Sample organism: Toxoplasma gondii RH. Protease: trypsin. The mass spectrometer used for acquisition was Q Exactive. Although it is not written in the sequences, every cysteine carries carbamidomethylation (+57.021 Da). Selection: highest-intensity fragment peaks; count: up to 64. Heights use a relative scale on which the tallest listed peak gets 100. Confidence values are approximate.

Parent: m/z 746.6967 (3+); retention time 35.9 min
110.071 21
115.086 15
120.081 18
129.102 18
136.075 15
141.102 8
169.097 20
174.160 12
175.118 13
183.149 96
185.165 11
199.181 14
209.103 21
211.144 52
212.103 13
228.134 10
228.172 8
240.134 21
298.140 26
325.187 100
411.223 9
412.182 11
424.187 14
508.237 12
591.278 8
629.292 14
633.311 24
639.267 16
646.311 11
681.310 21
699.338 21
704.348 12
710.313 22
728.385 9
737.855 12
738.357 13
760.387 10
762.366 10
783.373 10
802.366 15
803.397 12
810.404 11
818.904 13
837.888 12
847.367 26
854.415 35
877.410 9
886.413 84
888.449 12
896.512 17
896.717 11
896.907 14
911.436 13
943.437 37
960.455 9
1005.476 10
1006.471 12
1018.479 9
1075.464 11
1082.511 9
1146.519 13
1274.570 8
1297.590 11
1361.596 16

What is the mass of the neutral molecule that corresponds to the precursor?
In daltons, 2237.068, from (m/z − 1.00728) × 3.

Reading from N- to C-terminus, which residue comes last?
Arginine (R).

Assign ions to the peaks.
175.118: y1+, 508.237: y3+, 639.267: y4+, 710.313: y5+, 847.367: y6+, 424.187: y6++, 960.455: y7+, 1075.464: y8+, 1146.519: y9+, 1274.570: y10+, 1361.596: y11+, 681.310: y11++, 737.855: y12++, 802.366: y13++, 837.888: y14++, 886.413: y15++, 943.437: y16++, 699.338: y18+++, 240.134: b3+, 646.311: y5-CH4SO+, 783.373: y6-CH4SO+, 1082.511: y9-CH4SO+, 854.415: y15-CH4SO++, 877.410: y15-H2O++, 911.436: y16-CH4SO++, 115.086: a2+, 298.140: internal PAE, 325.187: internal PIN, 411.223: internal PAEL, 412.182: internal NPAE, 110.071: imm. H, 738.357: y12++ M+1

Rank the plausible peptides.
AAPINPAELSQADIHAMWM(+15.99)R
Reliability: strong
Other possibilities: AAPINPAELSQADIHAM(+15.99)WMR (very weak)
These differ only in where the modification sits.